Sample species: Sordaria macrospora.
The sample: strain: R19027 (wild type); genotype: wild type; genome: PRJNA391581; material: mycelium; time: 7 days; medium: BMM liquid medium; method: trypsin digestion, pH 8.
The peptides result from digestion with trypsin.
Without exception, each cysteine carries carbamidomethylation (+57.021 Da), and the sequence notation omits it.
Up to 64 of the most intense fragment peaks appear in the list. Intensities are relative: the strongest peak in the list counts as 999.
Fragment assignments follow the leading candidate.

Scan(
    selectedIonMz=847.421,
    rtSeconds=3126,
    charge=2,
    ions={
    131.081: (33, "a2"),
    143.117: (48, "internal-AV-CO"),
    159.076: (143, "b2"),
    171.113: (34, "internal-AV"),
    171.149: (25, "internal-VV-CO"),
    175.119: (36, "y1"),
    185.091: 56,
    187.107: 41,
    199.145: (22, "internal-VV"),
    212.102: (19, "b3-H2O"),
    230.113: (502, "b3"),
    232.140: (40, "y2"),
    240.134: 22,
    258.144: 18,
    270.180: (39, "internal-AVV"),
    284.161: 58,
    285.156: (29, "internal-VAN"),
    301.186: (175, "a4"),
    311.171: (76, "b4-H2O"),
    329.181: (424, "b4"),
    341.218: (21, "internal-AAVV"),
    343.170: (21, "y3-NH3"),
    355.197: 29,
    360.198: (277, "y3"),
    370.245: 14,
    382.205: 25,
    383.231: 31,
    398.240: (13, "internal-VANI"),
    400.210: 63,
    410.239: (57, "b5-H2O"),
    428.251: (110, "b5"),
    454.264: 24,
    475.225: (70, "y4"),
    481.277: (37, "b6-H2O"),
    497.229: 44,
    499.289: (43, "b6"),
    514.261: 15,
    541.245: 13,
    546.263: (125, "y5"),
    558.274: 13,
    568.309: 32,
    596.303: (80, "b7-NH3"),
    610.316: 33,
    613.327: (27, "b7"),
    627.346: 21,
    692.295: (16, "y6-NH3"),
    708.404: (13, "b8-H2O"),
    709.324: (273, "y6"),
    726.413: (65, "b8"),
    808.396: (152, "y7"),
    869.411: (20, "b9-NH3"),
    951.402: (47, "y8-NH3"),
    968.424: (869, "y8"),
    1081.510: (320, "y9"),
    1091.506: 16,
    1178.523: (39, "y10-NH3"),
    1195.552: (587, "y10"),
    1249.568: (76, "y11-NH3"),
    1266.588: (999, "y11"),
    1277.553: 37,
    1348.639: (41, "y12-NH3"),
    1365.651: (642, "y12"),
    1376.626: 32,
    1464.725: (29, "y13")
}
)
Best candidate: SAAVVANICVYADQGR (prob. 99%)
Modifications: only the fixed ones; Formula: C71H116N22O24S; Share of listed intensity explained: 91%; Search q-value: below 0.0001; From protein: AMP-dependent synthetase/ligase domain-containing protein (SMACR_01764, A0A8S9A0U6); Location: 587-602; Taxon: Sordaria macrospora; Precursor neutral mass: 1692.827 Da; Stretches of unproven order: S1-A2